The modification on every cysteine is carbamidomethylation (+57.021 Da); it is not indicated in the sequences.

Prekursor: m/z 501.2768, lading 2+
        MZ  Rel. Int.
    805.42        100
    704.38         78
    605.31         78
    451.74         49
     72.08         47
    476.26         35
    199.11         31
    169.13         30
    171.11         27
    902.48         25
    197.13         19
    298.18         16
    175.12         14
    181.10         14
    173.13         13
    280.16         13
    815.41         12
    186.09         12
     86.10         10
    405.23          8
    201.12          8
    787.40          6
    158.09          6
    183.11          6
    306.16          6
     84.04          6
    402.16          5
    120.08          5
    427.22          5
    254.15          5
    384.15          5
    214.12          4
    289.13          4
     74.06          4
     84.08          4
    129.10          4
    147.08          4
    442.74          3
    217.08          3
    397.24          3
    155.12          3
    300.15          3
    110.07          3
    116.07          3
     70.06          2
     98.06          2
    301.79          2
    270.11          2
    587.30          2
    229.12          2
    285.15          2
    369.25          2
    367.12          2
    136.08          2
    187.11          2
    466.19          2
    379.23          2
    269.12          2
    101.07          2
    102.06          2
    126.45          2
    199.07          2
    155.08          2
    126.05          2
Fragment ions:
- 175.12: y1
- 306.16: y2
- 405.23: y3
- 476.26: y4
- 605.31: y5
- 704.38: y6
- 805.42: y7
- 902.48: y8
- 451.74: y8(2+)
- 197.13: b2
- 298.18: b3
- 397.24: b4
- 158.09: y1-NH3
- 289.13: y2-NH3
- 587.30: y5-H2O
- 442.74: y8-H2O(2+)
- 280.16: b3-H2O
- 379.23: b4-H2O
- 169.13: a2
- 369.25: a4
- 171.11: AV internal
- 173.13: TV-CO internal
- 181.10: PT-H2O internal
- 183.11: TV-H2O internal
- 199.11: PT internal
- 201.12: TV internal
- 229.12: VE internal
- 300.15: VEA internal
- 427.22: PTVE internal
- 72.08: V immonium
- 74.06: T immonium
- 84.04: E-H2O immonium
- 102.06: E immonium
Peptide matches:
* VPTVEAVMR (0.99)
Modified residues: none
Monoisotopic mass: 1000.5376 Da
Mass error: +1.5 ppm
Explained intensity: 85%
Backbone bonds with an ion: 8 of 8
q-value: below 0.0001
From protein: Nucleoporin Nup159/Nup146 N-terminal domain-containing protein (SMACR_04904, A0A8S8ZPS7)
Location: 1341-1349
Taxon: Sordaria macrospora
Residues whose order the peaks leave open: none

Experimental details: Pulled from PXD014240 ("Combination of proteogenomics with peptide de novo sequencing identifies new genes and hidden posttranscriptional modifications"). The sample is from Sordaria macrospora. Cleavage enzyme: trypsin.